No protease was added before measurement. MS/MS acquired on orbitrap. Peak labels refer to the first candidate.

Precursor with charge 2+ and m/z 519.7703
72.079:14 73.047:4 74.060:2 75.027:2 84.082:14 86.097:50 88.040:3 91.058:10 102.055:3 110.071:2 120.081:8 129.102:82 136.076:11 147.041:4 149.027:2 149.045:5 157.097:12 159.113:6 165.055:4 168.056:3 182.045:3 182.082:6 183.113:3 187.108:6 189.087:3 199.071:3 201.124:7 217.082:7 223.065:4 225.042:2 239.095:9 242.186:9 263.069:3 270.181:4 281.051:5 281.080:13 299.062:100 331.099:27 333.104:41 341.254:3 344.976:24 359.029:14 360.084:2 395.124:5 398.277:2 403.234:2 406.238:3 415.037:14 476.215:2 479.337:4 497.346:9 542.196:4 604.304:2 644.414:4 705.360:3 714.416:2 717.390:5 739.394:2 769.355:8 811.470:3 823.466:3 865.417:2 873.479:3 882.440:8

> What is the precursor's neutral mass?
Computed: 1037.526 Da. Method: (m/z − 1.00728) × 2.

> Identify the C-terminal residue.
Methionine, symbol M.

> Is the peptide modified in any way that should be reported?
Yes: oxidation on M9.

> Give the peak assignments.
y2 +DM(+15.99) 281.080, y3 +N 395.124, y4 +F 542.196, y6 +KV 769.355, y7 +I 882.440, b2 +GV 157.097, b3 +I 270.181, b4 +K 398.277, b5 +V 497.346, b6 +F 644.414, b8 +ND 873.479, y1-CH4SO 102.055, y2-CH4SO 217.082, y2-H2O 263.069, y6-CH4SO 705.360, y7-NH3 865.417, b5-H2O 479.337, a2 129.102, a3 242.186, VIK internal 341.254, VFND internal 476.215, imm(V) 72.079, imm(K-NH3) 84.082, imm(L/I) 86.097, imm(D) 88.040, imm(F) 120.081

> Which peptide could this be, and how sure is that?
- GVIKVFNDM(+15.99), probability 0.99